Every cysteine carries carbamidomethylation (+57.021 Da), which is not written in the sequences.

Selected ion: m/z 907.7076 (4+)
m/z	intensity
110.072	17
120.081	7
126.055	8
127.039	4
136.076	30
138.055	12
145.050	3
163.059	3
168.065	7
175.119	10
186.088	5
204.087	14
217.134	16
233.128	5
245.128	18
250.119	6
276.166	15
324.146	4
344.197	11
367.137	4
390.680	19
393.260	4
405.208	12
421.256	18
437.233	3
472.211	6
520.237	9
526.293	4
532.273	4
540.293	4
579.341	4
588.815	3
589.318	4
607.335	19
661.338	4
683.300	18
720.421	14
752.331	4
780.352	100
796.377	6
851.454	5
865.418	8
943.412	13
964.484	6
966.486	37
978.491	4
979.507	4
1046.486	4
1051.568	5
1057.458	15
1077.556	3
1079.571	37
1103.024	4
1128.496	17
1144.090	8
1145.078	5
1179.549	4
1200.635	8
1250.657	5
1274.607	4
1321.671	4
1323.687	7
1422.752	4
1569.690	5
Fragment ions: 175.12 = y1+, 276.17 = y2+, 405.21 = y3+, 520.24 = y4+, 683.30 = y5+, 780.35 = y6+, 390.68 = y6++, 943.41 = y7+, 472.21 = y7++, 1057.46 = y8+, 1128.50 = y9+, 1046.49 = y19++, 1103.02 = y20++, 1274.61 = y23++, 421.26 = b4+, 607.34 = b5+, 720.42 = b6+, 851.45 = b7+, 966.49 = b8+, 1079.57 = b9+, 540.29 = b9++, 588.82 = b10++, 1323.69 = b11+, 1422.75 = b12+, 1144.09 = b21++, 1200.64 = b22++, 589.32 = b5-H2O+, 1077.56 = b20-H2O++, 393.26 = a4+, 579.34 = a5+, 1051.57 = a9+, 186.09 = int(AN), 217.13 = int(PF-CO), 245.13 = int(PF), 324.15 = int(HW), 344.20 = int(PFV), 367.14 = int(HGGD), 437.23 = int(IHW), 110.07 = imm(H), 120.08 = imm(F), 136.08 = imm(Y)
Assignment: AVIHWIMDIPFVLSANLHGGDLVANYPYDETR as its M+1 isotope [strong]
Monoisotopic mass: 3625.8028 Da | Explained intensity: 81% | Backbone bonds with an ion: 21 of 31 | Protein match: Carboxypeptidase E (CPE, P16870) | Organism: Homo sapiens

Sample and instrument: Sampled organism(s): Homo sapiens. Method used for fragmentation: HCD.